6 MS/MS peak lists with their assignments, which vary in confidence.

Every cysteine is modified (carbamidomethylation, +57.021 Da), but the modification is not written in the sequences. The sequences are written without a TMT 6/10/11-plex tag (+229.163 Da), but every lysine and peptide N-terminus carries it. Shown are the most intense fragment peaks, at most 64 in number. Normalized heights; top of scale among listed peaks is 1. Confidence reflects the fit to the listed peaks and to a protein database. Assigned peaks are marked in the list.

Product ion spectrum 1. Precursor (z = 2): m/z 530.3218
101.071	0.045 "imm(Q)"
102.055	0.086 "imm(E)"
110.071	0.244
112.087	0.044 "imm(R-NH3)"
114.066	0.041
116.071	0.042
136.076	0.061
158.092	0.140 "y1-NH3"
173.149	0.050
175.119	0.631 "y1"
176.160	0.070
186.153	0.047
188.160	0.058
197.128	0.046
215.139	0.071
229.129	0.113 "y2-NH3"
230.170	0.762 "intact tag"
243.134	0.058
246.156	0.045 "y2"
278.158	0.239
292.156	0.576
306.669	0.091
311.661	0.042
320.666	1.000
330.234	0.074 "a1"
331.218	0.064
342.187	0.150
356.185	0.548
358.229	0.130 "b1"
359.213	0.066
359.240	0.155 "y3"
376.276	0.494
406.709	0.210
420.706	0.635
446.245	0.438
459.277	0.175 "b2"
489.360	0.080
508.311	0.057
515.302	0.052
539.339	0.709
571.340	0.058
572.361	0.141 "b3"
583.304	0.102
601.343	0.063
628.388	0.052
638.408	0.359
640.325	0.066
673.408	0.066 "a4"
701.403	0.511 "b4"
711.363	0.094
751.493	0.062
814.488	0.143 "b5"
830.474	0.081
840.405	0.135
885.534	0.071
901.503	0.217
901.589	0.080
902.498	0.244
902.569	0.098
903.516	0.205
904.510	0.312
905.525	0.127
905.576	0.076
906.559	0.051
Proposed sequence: QTLELAR
Confidence: uncertain
Competing matches: QTLEIAR [uncertain]
The I/L forms fit the peaks equally well.
Observed mass: 1058.629 Da

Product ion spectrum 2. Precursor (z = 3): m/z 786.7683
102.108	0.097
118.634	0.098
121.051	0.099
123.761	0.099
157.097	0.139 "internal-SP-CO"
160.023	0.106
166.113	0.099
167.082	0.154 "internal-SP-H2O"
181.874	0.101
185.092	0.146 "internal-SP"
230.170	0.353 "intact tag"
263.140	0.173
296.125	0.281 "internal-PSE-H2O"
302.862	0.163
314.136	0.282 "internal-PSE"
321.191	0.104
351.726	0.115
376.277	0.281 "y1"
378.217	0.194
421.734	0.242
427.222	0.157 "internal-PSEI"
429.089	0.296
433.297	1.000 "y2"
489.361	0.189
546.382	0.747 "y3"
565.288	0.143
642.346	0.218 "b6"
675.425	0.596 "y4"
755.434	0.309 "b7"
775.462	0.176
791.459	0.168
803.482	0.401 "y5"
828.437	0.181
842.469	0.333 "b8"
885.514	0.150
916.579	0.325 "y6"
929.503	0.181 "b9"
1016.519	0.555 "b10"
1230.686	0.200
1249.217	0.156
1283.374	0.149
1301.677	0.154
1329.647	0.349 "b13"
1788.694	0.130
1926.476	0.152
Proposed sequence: GPGSGGLSSSPSEILQELGK
Confidence: secure
Monoisotopic mass: 2357.2844 Da | Species: Rattus norvegicus | Observed mass: 2357.283 Da

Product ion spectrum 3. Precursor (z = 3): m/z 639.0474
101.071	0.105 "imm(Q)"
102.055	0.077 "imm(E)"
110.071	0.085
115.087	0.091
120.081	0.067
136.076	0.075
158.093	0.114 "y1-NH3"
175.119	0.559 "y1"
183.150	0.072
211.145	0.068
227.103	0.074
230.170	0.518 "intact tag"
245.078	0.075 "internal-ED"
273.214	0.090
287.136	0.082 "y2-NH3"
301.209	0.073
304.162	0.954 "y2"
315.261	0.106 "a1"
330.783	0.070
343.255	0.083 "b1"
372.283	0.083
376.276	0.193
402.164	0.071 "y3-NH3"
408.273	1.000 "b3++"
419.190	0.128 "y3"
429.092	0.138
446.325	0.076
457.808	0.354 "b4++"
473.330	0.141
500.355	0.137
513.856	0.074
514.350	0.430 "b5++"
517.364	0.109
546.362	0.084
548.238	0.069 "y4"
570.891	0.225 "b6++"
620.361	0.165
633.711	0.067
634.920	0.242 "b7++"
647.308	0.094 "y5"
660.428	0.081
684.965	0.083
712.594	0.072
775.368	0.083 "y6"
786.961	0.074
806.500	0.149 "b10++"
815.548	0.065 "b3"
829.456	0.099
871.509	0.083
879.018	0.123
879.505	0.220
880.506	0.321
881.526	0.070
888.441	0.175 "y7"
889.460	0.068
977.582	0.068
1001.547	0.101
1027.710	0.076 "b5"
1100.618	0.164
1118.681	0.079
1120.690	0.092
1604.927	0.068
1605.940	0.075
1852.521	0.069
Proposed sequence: LKDVLLQVEDER
Confidence: secure
Monoisotopic mass: 1914.1192 Da | Species: Rattus norvegicus | Observed mass: 1914.120 Da

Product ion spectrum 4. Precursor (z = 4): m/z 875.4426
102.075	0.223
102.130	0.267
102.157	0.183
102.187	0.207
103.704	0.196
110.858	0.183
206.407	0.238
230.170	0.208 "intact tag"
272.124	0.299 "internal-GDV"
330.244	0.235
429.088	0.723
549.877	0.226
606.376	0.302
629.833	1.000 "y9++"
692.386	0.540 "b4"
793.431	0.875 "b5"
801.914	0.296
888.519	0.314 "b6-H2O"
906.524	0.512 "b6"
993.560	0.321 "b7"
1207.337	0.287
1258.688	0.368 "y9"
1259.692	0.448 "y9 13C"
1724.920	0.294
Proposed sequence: FTVDTISAGQGDVMVFVEDPEGNKEEAR
Confidence: uncertain
Observed mass: 3497.741 Da

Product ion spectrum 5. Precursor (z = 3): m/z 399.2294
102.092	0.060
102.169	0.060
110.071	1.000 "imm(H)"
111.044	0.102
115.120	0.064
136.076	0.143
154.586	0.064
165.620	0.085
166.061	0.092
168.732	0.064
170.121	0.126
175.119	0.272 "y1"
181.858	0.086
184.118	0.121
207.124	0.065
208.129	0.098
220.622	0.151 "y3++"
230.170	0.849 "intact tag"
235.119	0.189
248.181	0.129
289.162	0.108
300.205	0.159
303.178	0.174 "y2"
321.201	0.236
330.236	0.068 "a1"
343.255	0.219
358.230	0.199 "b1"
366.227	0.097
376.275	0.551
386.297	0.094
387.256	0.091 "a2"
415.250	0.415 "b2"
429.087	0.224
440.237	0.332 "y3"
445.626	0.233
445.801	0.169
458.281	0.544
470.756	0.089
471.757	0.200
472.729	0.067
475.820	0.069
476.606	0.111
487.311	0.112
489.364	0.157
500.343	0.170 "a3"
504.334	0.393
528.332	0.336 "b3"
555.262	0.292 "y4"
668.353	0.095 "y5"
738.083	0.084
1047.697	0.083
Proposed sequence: QGLLDHQR
Confidence: secure
Monoisotopic mass: 1194.6672 Da | Observed mass: 1194.666 Da

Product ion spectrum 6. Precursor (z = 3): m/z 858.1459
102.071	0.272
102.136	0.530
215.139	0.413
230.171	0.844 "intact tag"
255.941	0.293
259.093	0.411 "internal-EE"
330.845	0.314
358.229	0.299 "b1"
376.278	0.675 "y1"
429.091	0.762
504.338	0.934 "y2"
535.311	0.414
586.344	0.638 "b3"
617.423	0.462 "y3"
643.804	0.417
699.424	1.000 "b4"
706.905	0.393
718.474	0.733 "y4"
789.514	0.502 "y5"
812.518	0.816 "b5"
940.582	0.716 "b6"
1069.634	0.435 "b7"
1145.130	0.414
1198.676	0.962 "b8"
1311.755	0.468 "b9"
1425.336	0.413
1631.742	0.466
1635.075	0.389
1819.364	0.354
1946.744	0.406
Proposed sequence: QIDLLQEEITENQATIQK
Confidence: secure
Monoisotopic mass: 2571.4161 Da | Species: Rattus norvegicus | Observed mass: 2571.416 Da

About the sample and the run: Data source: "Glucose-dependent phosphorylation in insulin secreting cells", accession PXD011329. The sample comes from Rattus norvegicus. The study asks how glucose stimulation changes protein phosphorylation and kinase activity over time in insulin-secreting rat beta-cells. INS-1E cells were exposed to high glucose (16.7 mM) or kept at low glucose (2.5 mM) for 5, 30 and 60 min. Samples were TMT10plex-multiplexed, so each run holds several conditions, and both phospho-enriched and non-enriched fractions were analysed. The sample was digested using trypsin. MS used: LTQ Orbitrap Elite.